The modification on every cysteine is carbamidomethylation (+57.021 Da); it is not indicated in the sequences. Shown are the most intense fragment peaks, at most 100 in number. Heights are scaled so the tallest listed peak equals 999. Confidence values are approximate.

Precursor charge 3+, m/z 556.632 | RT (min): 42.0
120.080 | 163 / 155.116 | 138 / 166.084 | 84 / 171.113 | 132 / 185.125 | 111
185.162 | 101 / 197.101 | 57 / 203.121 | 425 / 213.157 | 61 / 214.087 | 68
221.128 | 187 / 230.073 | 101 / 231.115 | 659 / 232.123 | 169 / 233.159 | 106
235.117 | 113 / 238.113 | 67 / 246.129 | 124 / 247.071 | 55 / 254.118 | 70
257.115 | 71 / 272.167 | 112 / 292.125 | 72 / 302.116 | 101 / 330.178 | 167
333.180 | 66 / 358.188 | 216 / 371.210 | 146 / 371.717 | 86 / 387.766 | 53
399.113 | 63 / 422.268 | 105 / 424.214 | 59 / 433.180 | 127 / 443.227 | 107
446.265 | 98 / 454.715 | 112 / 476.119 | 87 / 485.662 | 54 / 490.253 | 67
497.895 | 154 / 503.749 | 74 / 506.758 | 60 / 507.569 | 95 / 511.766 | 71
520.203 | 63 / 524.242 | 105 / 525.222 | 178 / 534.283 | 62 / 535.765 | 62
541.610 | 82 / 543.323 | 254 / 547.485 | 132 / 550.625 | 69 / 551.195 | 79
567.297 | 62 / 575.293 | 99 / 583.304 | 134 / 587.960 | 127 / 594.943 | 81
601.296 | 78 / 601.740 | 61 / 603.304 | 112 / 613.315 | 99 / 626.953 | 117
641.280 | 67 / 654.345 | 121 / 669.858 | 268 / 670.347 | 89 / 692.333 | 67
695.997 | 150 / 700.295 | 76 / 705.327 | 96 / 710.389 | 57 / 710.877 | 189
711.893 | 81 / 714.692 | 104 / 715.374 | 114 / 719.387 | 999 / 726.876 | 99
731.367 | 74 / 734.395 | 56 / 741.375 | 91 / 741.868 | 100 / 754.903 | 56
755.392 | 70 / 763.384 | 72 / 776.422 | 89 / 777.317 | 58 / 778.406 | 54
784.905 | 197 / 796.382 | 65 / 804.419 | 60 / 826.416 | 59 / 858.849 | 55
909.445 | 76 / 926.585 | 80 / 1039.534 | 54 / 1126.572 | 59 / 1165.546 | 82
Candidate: VMVLDFVTPTPLGTR with a sodium ion in place of a proton (+21.982 Da); the site is not settled
P(correct): 0.90
Interpreted peaks:
imm. F	120.080
a2	203.121
b2	231.115
y5++	272.167
y7++	371.210
y4	446.265
y5	543.323
precursor-H2O+++	550.625
y11++	613.315
y12++	669.858
y13-H2O++	710.389
y13-NH3++	710.877
y13++	719.387
y14++	784.905
b7	826.416
b8-H2O	909.445

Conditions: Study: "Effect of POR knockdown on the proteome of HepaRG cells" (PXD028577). The sample was taken from Homo sapiens. The sample: strain: HepaRG; material: differentiated HepaRG cells. Cleavage enzyme: trypsin. MS instrument: 6550 iFunnel Q-TOF LC/MS.